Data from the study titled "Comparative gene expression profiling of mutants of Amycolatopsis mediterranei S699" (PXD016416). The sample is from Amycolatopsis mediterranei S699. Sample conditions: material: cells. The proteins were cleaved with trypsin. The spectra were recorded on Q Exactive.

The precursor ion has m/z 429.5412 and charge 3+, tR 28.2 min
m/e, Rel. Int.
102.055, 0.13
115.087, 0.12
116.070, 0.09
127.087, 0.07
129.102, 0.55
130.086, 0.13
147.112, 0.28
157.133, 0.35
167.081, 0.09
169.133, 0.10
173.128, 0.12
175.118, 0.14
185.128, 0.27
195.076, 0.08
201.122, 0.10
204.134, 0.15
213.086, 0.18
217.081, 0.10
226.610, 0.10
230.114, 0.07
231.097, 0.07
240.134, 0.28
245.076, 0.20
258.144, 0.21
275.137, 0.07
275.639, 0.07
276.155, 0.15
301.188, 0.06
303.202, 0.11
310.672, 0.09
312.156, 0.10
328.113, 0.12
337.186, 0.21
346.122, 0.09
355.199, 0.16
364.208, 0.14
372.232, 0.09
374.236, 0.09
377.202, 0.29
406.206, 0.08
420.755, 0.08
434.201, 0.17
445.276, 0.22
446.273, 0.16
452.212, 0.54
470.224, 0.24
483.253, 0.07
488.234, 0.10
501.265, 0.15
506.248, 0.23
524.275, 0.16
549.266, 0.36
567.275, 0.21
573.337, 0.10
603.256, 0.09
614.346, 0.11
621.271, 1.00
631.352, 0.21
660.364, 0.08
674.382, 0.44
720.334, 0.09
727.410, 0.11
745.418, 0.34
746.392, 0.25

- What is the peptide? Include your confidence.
  - EKPDPVDETEK, near certain, 99%

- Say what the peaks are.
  [(102.055, "a1+"), (129.102, "y1-H2O+"), (130.086, "y1-NH3+"), (147.112, "y1+"), (213.086, "int(PD)"), (217.081, "int(DE-CO)"), (226.610, "b4-H2O++"), (231.097, "int(ET)"), (240.134, "b2-H2O+"), (245.076, "int(DE)"), (258.144, "b2+"), (275.137, "b5-H2O++"), (276.155, "y2+"), (312.156, "int(DPV)"), (328.113, "int(DET-H2O)"), (337.186, "b3-H2O+"), (346.122, "int(DET)"), (355.199, "b3+"), (377.202, "y3+"), (452.212, "b4-H2O+"), (470.224, "b4+"), (488.234, "y4-H2O+"), (506.248, "y4+"), (549.266, "b5-H2O+"), (567.275, "b5+"), (603.256, "y5-H2O+"), (621.271, "y5+"), (720.334, "y6+")]

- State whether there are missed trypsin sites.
  There are none.

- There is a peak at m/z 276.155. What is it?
  Identity of m/z 276.155: y2+ - the last 2 residues (EK), charge 1+.